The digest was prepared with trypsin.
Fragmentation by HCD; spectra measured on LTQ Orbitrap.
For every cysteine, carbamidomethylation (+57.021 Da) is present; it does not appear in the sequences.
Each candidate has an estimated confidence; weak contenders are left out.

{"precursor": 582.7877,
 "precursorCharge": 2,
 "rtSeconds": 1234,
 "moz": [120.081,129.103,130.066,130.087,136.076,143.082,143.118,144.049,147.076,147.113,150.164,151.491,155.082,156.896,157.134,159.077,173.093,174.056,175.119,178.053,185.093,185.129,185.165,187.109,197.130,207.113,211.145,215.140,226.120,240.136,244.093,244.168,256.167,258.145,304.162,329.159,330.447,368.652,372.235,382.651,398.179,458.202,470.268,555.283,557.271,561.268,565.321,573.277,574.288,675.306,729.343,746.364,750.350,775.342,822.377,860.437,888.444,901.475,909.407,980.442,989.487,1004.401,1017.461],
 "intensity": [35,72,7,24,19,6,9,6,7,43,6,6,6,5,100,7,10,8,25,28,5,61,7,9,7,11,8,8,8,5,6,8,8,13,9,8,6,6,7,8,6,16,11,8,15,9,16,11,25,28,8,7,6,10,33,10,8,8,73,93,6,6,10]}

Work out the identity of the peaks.
175.12 is y1; 304.16 is y2; 561.27 is y4; 675.31 is y5; 822.38 is y6; 909.41 is y7; 980.44 is y8; 185.13 is b2; 256.17 is b3; 157.13 is a2; 159.08 is internal AS; 120.08 is F immonium

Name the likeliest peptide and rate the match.
* ALASFNQEER [near certain]

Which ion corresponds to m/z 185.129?
The peak at m/z 185.129 is b2: the first 2 residues (AL), charge 1+.

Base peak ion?
m/z: 157.134 | Ion: a2 | Description: the first 2 residues (AL), charge 1+, minus CO